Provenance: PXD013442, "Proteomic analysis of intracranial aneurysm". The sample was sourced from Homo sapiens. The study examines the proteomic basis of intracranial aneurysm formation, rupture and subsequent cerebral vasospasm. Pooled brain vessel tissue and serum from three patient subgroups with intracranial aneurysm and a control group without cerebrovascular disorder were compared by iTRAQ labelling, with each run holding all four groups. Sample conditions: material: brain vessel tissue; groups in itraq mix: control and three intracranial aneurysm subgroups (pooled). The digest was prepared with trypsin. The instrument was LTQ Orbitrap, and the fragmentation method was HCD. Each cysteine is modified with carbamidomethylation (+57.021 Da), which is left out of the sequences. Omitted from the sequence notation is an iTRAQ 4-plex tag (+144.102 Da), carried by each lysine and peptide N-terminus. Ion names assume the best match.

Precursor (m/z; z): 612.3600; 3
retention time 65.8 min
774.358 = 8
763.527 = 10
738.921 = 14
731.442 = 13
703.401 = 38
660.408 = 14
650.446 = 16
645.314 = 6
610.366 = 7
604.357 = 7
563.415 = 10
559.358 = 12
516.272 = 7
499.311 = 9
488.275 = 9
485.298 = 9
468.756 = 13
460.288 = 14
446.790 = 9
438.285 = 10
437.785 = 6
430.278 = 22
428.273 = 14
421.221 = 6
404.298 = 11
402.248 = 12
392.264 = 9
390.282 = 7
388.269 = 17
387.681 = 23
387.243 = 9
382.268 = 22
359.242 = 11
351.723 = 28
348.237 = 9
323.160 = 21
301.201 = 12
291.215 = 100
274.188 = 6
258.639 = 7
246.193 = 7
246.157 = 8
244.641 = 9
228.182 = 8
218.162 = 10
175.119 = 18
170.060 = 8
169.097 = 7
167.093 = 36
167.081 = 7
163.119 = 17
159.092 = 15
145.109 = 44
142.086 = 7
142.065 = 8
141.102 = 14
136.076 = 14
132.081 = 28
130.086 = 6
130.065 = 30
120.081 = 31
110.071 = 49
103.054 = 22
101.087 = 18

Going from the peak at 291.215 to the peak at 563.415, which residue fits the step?
Gap 272.200: lysine (K) with an iTRAQ 4-plex tag, residue mass 272.197.

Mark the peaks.
145.11 tag ion, 159.09 imm. W, 218.16 a1, 246.16 b1, 274.19 y1-NH3, 291.22 y1, 359.24 b2, 382.27 y4(2+), 430.28 b3, 437.79 y5-H2O(2+), 446.79 y5(2+), 563.42 y2, 604.36 y7(2+), 610.37 b5-H2O, 650.45 y3, 703.40 y9(2+), 738.92 y10(2+), 763.53 y4

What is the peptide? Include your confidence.
TLAPTWEELSKK
Confidence: very high, 99%

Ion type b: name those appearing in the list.
b1, b2 and b3.

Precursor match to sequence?
The calculated m/z equals 612.3595; accordingly, the error equals +0.9 ppm.